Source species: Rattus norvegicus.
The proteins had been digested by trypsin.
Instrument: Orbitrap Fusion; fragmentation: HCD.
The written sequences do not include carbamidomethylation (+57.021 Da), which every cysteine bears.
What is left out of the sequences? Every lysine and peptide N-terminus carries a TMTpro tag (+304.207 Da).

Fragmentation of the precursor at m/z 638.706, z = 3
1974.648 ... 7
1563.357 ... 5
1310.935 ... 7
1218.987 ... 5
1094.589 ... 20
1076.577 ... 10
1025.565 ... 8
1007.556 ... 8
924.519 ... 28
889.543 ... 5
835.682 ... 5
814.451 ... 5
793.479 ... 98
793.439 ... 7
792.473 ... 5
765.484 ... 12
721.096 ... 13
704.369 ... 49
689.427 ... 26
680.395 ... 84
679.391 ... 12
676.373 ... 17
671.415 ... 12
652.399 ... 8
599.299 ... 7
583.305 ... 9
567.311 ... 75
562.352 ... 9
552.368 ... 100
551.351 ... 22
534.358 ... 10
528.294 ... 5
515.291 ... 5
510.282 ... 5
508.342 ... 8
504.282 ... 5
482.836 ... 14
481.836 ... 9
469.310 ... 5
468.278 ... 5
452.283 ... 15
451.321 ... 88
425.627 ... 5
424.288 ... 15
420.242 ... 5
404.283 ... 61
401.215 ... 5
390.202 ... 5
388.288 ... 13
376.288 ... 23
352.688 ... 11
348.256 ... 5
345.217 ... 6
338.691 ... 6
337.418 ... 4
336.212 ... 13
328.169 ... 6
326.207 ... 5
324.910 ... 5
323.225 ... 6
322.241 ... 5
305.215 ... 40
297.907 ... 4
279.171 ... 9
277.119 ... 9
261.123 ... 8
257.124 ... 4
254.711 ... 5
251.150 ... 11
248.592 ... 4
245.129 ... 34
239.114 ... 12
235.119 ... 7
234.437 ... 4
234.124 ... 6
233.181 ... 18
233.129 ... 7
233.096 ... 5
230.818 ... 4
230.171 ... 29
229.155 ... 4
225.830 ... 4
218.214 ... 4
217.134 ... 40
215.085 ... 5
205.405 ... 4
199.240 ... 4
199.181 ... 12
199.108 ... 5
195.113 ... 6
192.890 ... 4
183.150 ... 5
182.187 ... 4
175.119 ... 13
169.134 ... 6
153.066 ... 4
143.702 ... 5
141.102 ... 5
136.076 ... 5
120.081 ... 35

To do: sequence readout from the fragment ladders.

The precursor sits at m/z 638.706 with charge 3+, so the neutral mass is 1913.096 Da.

y ladder as read from the C-terminus, with water plus a proton (19.018) as the base:
y1 451.321: +432.303 = K(+304.21)
y2 552.368: +101.047 = T
y3 689.427: +137.059 = H
y5 889.543: +200.116 = possibly L/I + S, or T + V (order not shown)
Mass difference, last y ion to MH+: 1024.56 = a gap, left open

Starting from a proton (1.007), the b series reads from the N-terminus:
b1 404.283: +403.276 = V with the terminal +304.21
b2 551.351: +147.068 = F
b3 680.395: +129.044 = E
b4 793.479: +113.084 = L/I
b5 924.519: +131.040 = M
b6 1025.565: +101.046 = T

The steps fix VFELMT[200.116]HTK, where a mass stands for residues that they leave open. I and L are not distinguished.

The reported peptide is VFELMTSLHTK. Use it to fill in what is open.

SL accounts for the 200.116 gap (calc. 200.116).
Calculated mass 1913.094 Da; observed 1913.096 Da.

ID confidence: very high
Assignments:
m/z 120.081: immonium F
m/z 215.085: internal-MT-H2O
m/z 233.096: internal-MT
m/z 239.114: internal-HT
m/z 251.150: internal-LH
m/z 277.119: internal-FE
m/z 305.215: cleaved tag
m/z 336.212: y3-H2O++
m/z 345.217: y3++
m/z 376.288: a1+
m/z 390.202: internal-FEL
m/z 404.283: b1+
m/z 451.321: y1+
m/z 504.282: y10+++
m/z 534.358: y2-H2O+
m/z 551.351: b2+
m/z 552.368: y2+
m/z 652.399: a3+
m/z 671.415: y3-H2O+
m/z 680.395: b3+
m/z 689.427: y3+
m/z 765.484: a4+
m/z 793.479: b4+
m/z 889.543: y5+
m/z 924.519: b5+
m/z 1007.556: b6-H2O+
m/z 1025.565: b6+
m/z 1094.589: b7-H2O+